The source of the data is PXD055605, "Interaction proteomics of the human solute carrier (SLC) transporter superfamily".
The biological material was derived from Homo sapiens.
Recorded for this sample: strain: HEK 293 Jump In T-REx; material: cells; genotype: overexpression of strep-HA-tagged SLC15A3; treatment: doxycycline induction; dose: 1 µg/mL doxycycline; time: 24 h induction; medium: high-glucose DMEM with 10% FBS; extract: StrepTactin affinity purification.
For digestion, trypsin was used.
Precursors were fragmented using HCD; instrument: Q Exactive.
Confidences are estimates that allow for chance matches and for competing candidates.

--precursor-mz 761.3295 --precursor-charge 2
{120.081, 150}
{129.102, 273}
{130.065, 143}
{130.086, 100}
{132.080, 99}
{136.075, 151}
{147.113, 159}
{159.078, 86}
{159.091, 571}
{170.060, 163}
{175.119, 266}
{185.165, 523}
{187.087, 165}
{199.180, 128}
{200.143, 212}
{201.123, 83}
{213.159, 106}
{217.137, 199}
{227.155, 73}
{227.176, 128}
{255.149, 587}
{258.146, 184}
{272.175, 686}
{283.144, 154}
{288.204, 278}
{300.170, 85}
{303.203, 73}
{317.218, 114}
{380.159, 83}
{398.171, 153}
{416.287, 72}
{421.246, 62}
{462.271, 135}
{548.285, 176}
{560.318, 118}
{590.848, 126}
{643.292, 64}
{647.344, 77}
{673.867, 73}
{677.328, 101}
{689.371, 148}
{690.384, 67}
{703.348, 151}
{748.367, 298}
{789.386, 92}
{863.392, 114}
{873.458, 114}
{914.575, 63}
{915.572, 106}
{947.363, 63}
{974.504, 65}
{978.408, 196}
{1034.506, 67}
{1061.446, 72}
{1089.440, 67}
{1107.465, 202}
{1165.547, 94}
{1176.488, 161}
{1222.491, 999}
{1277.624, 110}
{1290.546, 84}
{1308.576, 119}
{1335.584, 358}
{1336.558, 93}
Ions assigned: 175.119 is y1; 288.204 is y2; 548.285 is y4; 677.328 is y5; 748.367 is y6; 863.392 is y7; 978.408 is y8; 1107.465 is y9; 1222.491 is y10; 1335.584 is y11; 300.170 is b2; 1089.440 is y9-H2O; 272.175 is a2; 159.091 is imm W
Shortlist:
- WLDES[+27.9949]DAEMELR 90%
Monoisotopic mass: 1520.6453 Da
Precursor mass error: -0.6 ppm
Explained intensity: 40%
From protein: Very-long-chain (3R)-3-hydroxyacyl-CoA dehydratase 3 (HACD3, Q9P035)
Residues: 110-121
Species: Homo sapiens